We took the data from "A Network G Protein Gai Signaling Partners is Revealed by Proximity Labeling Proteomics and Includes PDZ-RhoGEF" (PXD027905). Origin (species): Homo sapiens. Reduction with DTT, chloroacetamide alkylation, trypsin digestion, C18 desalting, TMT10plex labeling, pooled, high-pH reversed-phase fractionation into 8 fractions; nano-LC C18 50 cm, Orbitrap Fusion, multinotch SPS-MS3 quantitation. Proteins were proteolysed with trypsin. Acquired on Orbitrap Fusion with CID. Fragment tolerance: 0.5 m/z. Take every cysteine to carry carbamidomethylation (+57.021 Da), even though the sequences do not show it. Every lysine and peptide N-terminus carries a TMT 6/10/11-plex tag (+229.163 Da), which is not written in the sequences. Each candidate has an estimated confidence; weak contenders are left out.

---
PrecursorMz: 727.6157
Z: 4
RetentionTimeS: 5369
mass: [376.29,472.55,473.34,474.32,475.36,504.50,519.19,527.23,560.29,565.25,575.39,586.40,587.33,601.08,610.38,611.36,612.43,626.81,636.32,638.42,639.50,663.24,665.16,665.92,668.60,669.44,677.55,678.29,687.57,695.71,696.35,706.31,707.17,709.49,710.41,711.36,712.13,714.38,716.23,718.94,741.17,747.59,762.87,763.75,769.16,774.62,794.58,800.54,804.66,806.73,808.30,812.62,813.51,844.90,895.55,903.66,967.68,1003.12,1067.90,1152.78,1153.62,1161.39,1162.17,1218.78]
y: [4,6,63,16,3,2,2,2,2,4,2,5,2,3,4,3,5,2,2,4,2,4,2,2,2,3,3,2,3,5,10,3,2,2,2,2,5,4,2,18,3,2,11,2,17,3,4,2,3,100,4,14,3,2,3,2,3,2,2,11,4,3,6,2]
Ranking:
- RADNCSPVAEEETTGSAESTLPK: high, 99%
Modified residues: only the fixed ones
Monoisotopic mass: 2906.4333 Da
Explained intensity: 29%
Backbone bonds with an ion: 9 of 22
Protein: Protein TANC1 (TANC1, Q9C0D5)
Stretches of unproven order: R1-E12, G15-S16
Ions assigned:
376.29  y1
473.34  y2
474.32  y2 iso1
586.40  y3
587.33  y3 iso1
687.57  y4
774.62  y5
794.58  b12^2
895.55  b14^2
903.66  y6
967.68  b16^2
1003.12  b17^2
1152.78  b20-18^2